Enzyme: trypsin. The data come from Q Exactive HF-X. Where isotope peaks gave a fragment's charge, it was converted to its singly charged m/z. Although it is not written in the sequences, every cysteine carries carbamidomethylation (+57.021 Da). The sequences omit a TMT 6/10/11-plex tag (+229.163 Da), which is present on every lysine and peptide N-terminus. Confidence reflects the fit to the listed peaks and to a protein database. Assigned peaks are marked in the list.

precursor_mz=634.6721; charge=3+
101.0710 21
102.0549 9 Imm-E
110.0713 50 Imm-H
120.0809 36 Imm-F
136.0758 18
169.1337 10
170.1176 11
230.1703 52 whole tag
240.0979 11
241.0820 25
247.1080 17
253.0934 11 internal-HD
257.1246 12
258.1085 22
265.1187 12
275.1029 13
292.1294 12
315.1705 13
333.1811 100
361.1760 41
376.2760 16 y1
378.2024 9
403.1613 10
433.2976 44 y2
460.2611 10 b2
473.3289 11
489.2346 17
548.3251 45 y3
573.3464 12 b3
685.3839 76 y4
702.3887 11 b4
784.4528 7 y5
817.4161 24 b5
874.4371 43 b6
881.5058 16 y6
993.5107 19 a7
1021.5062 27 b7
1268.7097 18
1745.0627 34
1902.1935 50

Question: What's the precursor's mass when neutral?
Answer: Neutral mass: 1900.994 Da; formula: (m/z − 1.00728) × 3.

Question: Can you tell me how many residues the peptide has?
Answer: It has 13 residues.

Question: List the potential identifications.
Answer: ETLEDGFPVHDGK
Match probability: 99%
Alternatives: none

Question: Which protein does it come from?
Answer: Heme oxygenase 2 (HMOX2, P30519), residues 247 to 259.

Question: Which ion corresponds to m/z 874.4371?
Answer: The peak at m/z 874.4371 belongs to b6, i.e. the first 6 residues (ETLEDG), charge 1+.

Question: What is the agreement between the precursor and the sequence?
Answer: The error is +0.4 ppm relative to the theoretical m/z of 634.6718.

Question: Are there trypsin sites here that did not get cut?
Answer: No missed cleavages.